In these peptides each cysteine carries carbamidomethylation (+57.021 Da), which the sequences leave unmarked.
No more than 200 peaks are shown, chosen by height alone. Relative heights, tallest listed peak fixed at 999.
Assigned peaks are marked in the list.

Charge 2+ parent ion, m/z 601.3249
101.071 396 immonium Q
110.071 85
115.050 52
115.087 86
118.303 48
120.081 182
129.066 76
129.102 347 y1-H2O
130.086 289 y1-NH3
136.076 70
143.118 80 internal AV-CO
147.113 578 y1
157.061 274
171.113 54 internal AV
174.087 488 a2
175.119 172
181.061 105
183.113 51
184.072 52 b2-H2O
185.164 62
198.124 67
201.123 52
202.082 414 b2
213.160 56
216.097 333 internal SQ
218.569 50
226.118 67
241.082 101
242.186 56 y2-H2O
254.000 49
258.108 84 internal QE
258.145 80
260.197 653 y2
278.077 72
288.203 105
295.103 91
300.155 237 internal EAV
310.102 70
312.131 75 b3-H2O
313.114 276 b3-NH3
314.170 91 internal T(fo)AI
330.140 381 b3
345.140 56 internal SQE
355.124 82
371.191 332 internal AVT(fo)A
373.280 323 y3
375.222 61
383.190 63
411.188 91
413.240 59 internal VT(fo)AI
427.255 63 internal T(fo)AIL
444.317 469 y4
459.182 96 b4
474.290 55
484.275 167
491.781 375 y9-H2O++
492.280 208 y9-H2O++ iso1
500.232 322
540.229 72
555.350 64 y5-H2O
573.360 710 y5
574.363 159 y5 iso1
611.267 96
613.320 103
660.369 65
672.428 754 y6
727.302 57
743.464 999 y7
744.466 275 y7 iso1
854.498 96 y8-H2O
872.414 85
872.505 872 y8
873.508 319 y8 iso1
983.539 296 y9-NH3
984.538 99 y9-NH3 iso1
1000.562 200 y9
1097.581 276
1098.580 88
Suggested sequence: NSQEAVT(fo)AILK
ID confidence: 90%
Other contenders: nothing close
Mods: formylation on T7
Formula: C51H88N14O19
Monoisotopic mass: 1200.6350 Da
Bond coverage: 9 of 10
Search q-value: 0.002
Order not shown by the fragments: N1-S2

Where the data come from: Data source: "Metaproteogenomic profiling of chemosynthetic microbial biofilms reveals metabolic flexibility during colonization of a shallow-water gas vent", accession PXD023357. Experimental condition: organism: microbial mat metagenome (Epsilon- and Gammaproteobacteria); material: filamentous microbial biofilm; setting: shallow-water marine gas vent, about 3 m depth; extract: total protein, Laemmli buffer and urea, in-gel trypsin digest; method: label-free nanoLC-MS/MS, C18, Q Exactive HF, data-dependent acquisition. Proteins were digested with trypsin.